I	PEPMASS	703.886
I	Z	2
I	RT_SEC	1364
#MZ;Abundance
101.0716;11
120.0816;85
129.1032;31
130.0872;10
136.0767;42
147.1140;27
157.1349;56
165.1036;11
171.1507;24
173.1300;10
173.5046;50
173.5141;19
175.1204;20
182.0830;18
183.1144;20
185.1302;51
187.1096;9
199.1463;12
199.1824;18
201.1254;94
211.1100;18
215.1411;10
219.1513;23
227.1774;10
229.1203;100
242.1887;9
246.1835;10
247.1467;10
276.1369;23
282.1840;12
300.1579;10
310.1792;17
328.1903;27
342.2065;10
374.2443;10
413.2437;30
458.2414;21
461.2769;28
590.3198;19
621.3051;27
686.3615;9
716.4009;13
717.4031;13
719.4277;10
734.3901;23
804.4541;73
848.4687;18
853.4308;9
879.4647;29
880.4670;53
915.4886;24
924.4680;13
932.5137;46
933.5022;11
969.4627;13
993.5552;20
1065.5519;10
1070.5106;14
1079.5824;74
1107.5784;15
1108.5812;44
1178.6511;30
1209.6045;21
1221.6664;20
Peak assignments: 147.1140 = y1 +K | 374.2443 = y3 +NL | 461.2769 = y4 +S | 590.3198 = y5 +E | 804.4541 = y7 +TL | 932.5137 = y8 +Q | 1079.5824 = y9 +F | 1178.6511 = y10 +V | 229.1203 = b2 +EV | 328.1903 = b3 +V | 129.1032 = y1-H2O | 130.0872 = y1-NH3 | 242.1887 = y2-H2O | 915.4886 = y8-NH3 | 211.1100 = b2-H2O | 310.1792 = b3-H2O | 686.3615 = b6-H2O | 201.1254 = a2 | 171.1507 = internal VV-CO | 199.1463 = internal VV | 215.1411 = internal TL | 219.1513 = internal VF-CO | 247.1467 = internal VF | 276.1369 = internal FQ | 101.0716 = imm(Q) | 120.0816 = imm(F)
Candidate: EVVFQTLESNLK
Assignment confidence: 0.99
Mods: none | Cleavages seen: 8 of 11 | Protein's organism: Saccharomyces cerevisiae | Neutral mass: 1405.757 Da | Order not shown by the fragments: E1-V2, T6-L7, N10-L11

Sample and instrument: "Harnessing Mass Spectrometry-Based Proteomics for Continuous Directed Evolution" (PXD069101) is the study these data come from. The sample was obtained from Saccharomyces cerevisiae. The proteins underwent trypsin digestion. Frag. method: HCD.